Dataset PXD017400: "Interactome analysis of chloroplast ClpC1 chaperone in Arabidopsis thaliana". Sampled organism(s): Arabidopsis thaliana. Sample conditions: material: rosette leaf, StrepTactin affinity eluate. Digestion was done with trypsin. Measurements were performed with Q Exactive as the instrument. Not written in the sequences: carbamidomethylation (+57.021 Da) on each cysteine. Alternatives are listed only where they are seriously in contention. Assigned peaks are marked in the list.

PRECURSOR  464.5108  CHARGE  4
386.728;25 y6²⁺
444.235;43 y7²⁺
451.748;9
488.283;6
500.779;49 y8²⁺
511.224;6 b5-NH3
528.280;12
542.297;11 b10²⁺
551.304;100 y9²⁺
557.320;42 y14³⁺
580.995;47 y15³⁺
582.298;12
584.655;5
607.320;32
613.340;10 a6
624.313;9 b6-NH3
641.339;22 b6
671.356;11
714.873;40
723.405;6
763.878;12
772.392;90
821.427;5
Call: NAARDLLTLDEKSPRR (90%)
Modifications: none | Molecular formula: C77H135N27O26 | Precursor mass error: +3.7 ppm | Intensity explained: 60% | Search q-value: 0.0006 | Stretches of unproven order: A3-L6, E11-R16